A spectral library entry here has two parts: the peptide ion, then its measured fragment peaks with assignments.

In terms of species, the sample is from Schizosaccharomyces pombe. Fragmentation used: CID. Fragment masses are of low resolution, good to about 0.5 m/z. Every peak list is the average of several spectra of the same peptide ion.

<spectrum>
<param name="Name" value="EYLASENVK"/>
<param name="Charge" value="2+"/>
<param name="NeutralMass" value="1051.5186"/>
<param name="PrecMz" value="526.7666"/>
<mz_array>186.0 247.2 265.2 275.1 293.1 360.2 371.8 380.7 381.3 388.1 406.2 411.2 431.2 456.2 459.1 460.1 477.1 482.4 489.3 490.2 491.3 499.9 508.7 517.9 546.2 558.3 576.3 577.3 617.0 625.2 629.4 647.3 648.4 754.3 755.4 760.4 810.4 867.4 888.4 889.4</mz_array>
<intensity_array>30 33 25 29 42 94 56 123 27 239 26 26 34 29 460 41 36 31 278 49 95 54 530 647 113 28 1000 65 39 66 72 501 41 102 33 133 48 62 175 32</intensity_array>
<annotation>"" "" "a2" "b2-H2O" "b2" "y3" "" "y7^2" "" "b3-H2O" "b3" "" "" "" "" "" "b4" "" "y4" "y4 isotope" "" "" "" "precursor-H2O^2" "b5-H2O" "y5-H2O" "y5" "y5 isotope" "" "" "y6-H2O" "y6" "y6 isotope" "" "" "y7" "" "" "b8-H2O" ""</annotation>
</spectrum>
Certainty: firm, 99%

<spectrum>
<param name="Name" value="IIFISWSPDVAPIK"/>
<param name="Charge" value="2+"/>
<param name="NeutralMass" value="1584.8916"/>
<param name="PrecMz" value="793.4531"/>
<mz_array>357.3 374.2 428.3 443.2 459.2 487.2 556.4 574.4 629.2 671.4 680.4 716.3 739.4 740.5 742.2 760.3 761.5 811.3 826.4 827.5 829.5 847.3 994.4 1003.4 1012.5 1013.6 1081.4 1098.4 1099.5 1100.6 1140.5 1141.4 1158.4 1159.4 1211.4 1212.6 1229.5 1230.6 1359.7 1439.5</mz_array>
<intensity_array>234 125 446 84 66 104 89 110 177 93 210 76 800 115 225 320 65 71 1000 172 135 188 63 69 697 140 91 74 795 154 275 66 441 133 224 208 314 100 155 94</intensity_array>
<annotation>"y3" "b3" "y4" "" "a4" "b4" "b5-H2O" "b5" "" "y12-H2O^2" "y12^2" "" "y7" "y7 isotope" "" "b6" "" "" "y8" "y8 isotope" "b7-H2O" "b7" "y9-H2O" "" "y9" "y9 isotope" "" "" "y10" "y10 isotope" "b10-H2O" "b10-H2O isotope" "b10" "b10 isotope" "" "y11" "b11" "b11 isotope" "y12" ""</annotation>
</spectrum>
Certainty: firm, 99%

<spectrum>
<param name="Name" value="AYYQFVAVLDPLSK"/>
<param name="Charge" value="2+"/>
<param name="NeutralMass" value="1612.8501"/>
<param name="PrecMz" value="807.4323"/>
<mz_array>444.3 559.4 560.5 672.5 673.4 690.5 741.4 743.4 755.3 764.4 765.9 771.5 772.4 773.1 776.1 780.6 787.1 789.7 790.3 791.6 792.3 795.6 797.7 798.5 842.5 843.5 925.4 927.5 939.6 941.6 942.6 943.5 1035.6 1055.6 1056.5 1086.2 1088.6 1170.5 1171.5 1380.7</mz_array>
<intensity_array>416 1000 109 487 111 57 61 68 63 57 56 386 310 81 70 123 82 141 69 73 78 111 85 62 329 214 57 61 55 187 402 116 56 953 219 75 84 229 99 68</intensity_array>
<annotation>"y4" "y5" "y5 isotope" "y6" "" "y12^2" "" "" "b6-NH3" "" "" "y7" "" "" "" "" "" "" "" "" "" "" "" "" "y8" "" "b8-NH3" "" "" "y9" "b8" "b8 isotope" "" "b9" "b9 isotope" "" "y10" "b10" "b10 isotope" "b12"</annotation>
</spectrum>
Certainty: firm, 99%

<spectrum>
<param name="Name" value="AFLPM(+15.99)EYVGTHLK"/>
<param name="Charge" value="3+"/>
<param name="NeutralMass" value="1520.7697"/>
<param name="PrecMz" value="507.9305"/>
<mz_array>191.1 219.1 287.2 332.2 435.4 480.8 484.5 489.6 490.6 496.2 498.3 499.2 501.5 547.5 555.3 586.8 596.0 596.5 620.7 643.7 652.5 655.7 725.9 726.6</mz_array>
<intensity_array>70 87 26 24 65 12 18 19 11 10 51 16 12 10 26 11 630 91 22 16 1000 18 31 26</intensity_array>
<annotation>"a2" "b2" "" "b3" "" "" "" "" "" "" "y4" "y4 isotope" "" "" "y5" "" "y10^2" "" "" "" "y11^2" "" "y12^2" ""</annotation>
</spectrum>
Certainty: firm, 99%